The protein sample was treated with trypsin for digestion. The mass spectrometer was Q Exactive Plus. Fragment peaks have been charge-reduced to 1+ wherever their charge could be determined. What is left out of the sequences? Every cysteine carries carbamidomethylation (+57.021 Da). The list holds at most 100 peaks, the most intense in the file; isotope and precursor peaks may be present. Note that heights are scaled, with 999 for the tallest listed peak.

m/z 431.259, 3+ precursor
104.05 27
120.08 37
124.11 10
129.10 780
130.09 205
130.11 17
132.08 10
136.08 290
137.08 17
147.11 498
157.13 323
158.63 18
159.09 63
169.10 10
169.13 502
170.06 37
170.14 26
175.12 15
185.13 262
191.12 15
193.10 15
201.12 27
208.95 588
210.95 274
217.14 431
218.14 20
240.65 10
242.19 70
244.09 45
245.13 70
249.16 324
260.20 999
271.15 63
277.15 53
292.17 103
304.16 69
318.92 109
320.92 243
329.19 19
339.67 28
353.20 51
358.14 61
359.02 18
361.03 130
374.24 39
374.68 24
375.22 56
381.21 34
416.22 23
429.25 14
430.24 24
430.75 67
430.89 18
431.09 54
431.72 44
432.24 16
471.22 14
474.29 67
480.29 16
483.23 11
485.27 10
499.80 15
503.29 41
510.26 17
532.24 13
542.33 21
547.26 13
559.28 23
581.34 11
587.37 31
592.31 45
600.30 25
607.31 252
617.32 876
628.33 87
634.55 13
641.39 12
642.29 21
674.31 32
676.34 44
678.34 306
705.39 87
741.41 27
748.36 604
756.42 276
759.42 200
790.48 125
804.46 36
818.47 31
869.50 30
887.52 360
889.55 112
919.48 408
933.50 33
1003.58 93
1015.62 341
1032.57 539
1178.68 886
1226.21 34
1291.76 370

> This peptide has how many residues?
Length: 11 residues.

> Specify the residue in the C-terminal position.
Lysine, i.e. K.

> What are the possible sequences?
IYKKGDIVDIK [confident]

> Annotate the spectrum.
  129.10 y1-H2O
  130.09 y1-NH3
  130.11 y1-H2O isotope
  136.08 imm Y
  137.08 imm Y isotope
  147.11 y1
  242.19 y2-H2O
  249.16 a2
  260.20 y2
  277.15 b2
  353.20 b6(2+)
  375.22 y3
  429.25 internal KKGD
  474.29 y4
  499.80 y9-NH3(2+)
  587.37 y5
  705.39 b6
  741.41 y7-H2O
  759.42 y7
  790.48 a7
  818.47 b7
  869.50 y8-H2O
  887.52 y8
  1015.62 y9
  1032.57 b9
  1178.68 y10
  1291.76 parent

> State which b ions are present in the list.
b2, b6, b7 and b9.

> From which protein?
Large ribosomal subunit protein eL21 (RPL21, P46778), residues 33 to 43.